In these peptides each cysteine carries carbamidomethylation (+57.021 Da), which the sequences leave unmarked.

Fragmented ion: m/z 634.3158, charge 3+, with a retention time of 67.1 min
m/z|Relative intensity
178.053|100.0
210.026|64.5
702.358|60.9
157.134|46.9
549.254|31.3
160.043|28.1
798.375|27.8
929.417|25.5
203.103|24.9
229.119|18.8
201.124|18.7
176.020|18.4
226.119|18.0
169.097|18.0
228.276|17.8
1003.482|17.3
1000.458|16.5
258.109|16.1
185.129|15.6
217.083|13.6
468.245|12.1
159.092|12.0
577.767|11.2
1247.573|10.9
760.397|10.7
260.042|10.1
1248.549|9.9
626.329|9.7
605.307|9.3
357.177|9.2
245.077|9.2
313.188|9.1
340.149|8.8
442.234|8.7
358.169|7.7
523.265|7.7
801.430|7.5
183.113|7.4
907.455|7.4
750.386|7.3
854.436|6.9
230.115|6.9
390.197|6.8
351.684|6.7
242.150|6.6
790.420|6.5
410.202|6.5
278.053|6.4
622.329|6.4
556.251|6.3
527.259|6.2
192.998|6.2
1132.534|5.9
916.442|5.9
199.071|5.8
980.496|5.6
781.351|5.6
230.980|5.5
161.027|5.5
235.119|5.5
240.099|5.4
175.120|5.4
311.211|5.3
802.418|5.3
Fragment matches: 468.245 = y4, 605.307 = y5 +H, 702.358 = y6 +P, 351.684 = y6 2+, 801.430 = y7 +V, 916.442 = y8 +D, 1003.482 = y9 +S, 1132.534 = y10 +E, 1247.573 = y11 +D, 185.129 = b2 +AL, 313.188 = b3 +Q, 442.234 = b4 +E, 157.134 = a2, 357.177 = int QEV, 556.251 = int PHSAY
Potential peptides:
1) ALQEVLDESDVPHSAYK - 0.99
Modified residues: none; Formula: C83H129N21O30; Calculated mass: 1899.9214 Da; Precursor mass error: +2.2 ppm; Intensity explained: 25%; Backbone bonds with an ion: 11 of 16; Source protein: Aminopeptidase N (DBV15_03903, A0A4S2KPJ3); Position in protein: 2869-2885; Precursor neutral mass: 1899.926 Da; Cleavage: one end was not made by the enzyme; Order taken from the database: A1-L2, V5-L6, S14-K17

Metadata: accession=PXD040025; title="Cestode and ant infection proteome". The biological material was derived from Temnothorax nylanderi. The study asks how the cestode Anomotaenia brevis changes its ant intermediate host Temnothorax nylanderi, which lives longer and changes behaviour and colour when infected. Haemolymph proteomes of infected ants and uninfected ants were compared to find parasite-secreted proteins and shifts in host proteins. Digestion enzyme: trypsin. Acquisition: HCD on Q Exactive HF.